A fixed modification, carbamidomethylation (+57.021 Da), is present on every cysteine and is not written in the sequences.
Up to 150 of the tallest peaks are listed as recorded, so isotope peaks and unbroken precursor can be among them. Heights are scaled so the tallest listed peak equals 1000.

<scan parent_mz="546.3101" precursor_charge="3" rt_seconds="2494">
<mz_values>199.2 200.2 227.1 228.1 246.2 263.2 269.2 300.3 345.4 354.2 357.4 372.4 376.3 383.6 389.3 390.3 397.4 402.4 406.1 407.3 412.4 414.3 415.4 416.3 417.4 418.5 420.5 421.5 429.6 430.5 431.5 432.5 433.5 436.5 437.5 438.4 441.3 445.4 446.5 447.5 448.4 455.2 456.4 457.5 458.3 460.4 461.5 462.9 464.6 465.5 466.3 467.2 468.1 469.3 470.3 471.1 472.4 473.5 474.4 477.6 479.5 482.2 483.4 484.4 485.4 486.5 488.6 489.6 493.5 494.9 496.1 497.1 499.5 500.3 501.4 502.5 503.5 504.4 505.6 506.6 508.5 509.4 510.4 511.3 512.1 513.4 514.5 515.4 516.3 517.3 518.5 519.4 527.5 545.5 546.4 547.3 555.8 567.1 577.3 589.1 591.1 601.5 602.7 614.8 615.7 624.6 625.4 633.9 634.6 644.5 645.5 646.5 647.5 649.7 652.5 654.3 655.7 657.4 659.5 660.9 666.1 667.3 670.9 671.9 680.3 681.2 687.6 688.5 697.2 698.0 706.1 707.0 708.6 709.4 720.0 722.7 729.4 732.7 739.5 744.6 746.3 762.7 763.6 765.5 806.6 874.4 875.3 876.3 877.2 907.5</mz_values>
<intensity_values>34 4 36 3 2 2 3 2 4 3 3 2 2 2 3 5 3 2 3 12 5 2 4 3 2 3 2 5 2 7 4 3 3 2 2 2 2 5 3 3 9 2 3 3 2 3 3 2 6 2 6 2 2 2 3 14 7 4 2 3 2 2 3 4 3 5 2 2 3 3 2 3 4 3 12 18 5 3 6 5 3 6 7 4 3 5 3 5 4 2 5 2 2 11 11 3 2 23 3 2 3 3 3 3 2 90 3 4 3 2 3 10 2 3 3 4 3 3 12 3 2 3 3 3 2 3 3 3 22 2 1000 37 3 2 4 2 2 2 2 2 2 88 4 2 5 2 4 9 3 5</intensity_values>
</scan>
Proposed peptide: ILYN[Deamidated]GSLTKPISTTK (prob. 70%)
Observed mass: 1635.908 Da
Marked peaks: 706.1 [y13 2+], 624.6 [y12 2+], 762.7 [y14 2+ or b7], 227.1 [b2], 199.2 [a2], 567.1 [y11 2+], 697.2 [y13-H2O 2+]

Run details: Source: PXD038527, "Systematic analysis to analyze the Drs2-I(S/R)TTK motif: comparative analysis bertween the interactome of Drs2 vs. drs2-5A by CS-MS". Sample origin: Saccharomyces cerevisiae. The sample: material: cells; treatment: DSSO crosslinking 2.5 mM; extract: GFP-Trap pull-down. The digestion used trypsin. Acquired on LTQ Orbitrap Velos with CID. Low-resolution MS/MS; allow 0.5 m/z on fragment masses.